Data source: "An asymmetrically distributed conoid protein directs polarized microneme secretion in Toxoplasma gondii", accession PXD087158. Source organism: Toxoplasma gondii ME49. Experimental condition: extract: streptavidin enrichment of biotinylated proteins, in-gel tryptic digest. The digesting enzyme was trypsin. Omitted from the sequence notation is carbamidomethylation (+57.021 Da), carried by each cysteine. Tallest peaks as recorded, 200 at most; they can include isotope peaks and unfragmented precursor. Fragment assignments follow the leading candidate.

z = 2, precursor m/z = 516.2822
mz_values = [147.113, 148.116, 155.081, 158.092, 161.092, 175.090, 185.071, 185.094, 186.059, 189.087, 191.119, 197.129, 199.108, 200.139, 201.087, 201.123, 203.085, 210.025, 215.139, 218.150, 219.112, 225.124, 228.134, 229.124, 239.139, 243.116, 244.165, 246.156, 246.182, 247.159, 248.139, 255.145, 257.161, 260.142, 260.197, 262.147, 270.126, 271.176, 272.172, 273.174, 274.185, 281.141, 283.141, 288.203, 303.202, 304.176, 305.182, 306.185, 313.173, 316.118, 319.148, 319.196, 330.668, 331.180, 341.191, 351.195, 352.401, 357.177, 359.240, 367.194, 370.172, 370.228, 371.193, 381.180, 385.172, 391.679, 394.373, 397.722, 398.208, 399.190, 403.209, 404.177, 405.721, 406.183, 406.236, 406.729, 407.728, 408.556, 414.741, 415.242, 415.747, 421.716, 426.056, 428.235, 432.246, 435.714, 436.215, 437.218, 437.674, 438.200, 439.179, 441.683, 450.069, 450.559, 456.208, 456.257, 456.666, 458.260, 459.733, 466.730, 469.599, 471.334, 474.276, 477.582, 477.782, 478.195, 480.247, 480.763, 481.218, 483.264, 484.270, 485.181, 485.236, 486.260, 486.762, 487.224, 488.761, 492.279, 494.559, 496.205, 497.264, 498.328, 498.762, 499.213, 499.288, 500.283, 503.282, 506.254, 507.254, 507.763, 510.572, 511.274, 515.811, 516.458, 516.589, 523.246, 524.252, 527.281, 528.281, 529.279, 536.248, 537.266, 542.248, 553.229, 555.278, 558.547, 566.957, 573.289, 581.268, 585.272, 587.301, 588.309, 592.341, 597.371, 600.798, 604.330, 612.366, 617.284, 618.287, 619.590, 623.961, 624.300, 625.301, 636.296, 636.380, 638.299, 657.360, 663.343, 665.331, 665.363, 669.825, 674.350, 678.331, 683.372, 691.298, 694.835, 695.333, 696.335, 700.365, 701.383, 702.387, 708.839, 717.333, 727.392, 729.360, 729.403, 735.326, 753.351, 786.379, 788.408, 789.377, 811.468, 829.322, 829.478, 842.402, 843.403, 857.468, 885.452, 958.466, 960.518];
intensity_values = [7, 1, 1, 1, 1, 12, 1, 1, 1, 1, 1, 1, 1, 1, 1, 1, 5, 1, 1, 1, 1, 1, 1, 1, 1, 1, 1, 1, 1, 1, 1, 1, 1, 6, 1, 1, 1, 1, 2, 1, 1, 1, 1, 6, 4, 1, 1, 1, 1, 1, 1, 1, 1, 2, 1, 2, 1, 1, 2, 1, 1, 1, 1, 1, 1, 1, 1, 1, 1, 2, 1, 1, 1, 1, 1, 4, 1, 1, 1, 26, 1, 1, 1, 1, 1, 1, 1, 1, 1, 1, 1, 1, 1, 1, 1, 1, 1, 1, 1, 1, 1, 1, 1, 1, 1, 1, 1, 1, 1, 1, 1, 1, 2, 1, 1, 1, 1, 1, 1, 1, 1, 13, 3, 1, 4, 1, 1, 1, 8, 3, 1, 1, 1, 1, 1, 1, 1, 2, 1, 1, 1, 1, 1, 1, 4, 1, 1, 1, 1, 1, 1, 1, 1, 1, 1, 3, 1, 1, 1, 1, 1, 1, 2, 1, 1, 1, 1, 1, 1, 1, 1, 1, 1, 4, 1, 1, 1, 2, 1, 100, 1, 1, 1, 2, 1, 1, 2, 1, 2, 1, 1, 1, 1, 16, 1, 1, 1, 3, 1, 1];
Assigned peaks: 147.113 y1, 246.182 y2, 303.202 y3, 432.246 y4, 503.282 y5, 604.330 y6, 701.383 y7, 351.195 y7²⁺, 829.478 y8, 415.242 y8²⁺, 960.518 y9, 480.763 y9²⁺, 203.085 b2, 331.180 b3, 428.235 b4, 529.279 b5, 729.360 b7, 786.379 b8, 885.452 b9, 486.260 y5-NH3, 587.301 y6-NH3, 683.372 y7-H2O, 811.468 y8-H2O, 406.236 y8-H2O²⁺, 406.729 y8-NH3²⁺, 313.173 b3-H2O, 511.274 b5-H2O, 175.090 a2, 507.763 precursor-NH3²⁺, 199.108 internal-PT, 201.087 internal-AE, 260.142 internal-MK, 357.177 internal-AEGV, 399.190 internal-PTAE, 456.208 internal-PTAEG, 555.278 internal-PTAEGV, 148.116 y1+i, 415.747 y8²⁺+i, 702.387 y7+i
Peptide: AMKPTAEGVK 99%
Mods: none
Monoisotopic mass: 1030.5481 Da
Error: +1.7 ppm
Matched intensity: 61%
Backbone bonds with an ion: 9 of 9
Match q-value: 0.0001
Protein match: Alkyl hydroperoxide reductase/ Thiol specific antioxidant/ Mal allergen, putative (TGME49_217890, A0A125YNG8)
Residues: 181-190
Organism: Toxoplasma gondii
Precursor neutral mass: 1030.550 Da